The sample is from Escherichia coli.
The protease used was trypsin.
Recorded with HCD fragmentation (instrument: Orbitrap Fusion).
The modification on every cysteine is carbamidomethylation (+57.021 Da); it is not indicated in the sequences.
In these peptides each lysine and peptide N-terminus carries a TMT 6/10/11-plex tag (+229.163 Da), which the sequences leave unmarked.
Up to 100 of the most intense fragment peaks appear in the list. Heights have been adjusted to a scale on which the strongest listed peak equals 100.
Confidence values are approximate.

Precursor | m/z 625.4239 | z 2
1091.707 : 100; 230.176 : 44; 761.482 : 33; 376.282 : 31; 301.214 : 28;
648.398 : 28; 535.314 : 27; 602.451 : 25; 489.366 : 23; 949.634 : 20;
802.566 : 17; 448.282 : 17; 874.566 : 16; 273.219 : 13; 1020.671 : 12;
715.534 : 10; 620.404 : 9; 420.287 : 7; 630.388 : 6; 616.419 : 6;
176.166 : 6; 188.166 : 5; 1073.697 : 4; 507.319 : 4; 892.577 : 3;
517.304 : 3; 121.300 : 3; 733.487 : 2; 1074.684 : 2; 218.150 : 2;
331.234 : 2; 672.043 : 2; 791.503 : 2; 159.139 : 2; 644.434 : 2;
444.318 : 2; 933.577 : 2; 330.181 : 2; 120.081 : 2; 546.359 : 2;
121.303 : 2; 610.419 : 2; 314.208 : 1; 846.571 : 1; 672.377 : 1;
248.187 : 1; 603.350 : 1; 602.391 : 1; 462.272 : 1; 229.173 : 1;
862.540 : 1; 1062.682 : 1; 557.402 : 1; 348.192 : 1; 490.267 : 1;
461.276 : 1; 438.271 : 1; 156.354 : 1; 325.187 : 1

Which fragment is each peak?
376.282 = y1 | 489.366 = y2 | 602.451 = y3 | 715.534 = y4 | 802.566 = y5 | 949.634 = y6 | 301.214 = b1 | 448.282 = b2 | 535.314 = b3 | 648.398 = b4 | 761.482 = b5 | 874.566 = b6 | 517.304 = b3-H2O | 630.388 = b4-H2O | 273.219 = a1 | 420.287 = a2 | 507.319 = a3 | 620.404 = a4 | 733.487 = a5 | 846.571 = a6 | 616.419 = precursor-H2O 2+ | 120.081 = immonium F

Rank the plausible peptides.
1) AFSILLK, very strong, 98%

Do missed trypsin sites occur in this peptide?
No missed cleavages.

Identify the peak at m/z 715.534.
m/z 715.534 is labelled y4, which refers to the last 4 residues (ILLK), charge 1+.

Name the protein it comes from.
Aspartate ammonia-lyase (aspA, Q8XDS0), residues 206 to 212.

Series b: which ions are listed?
b1, b2, b3, b4, b5 and b6.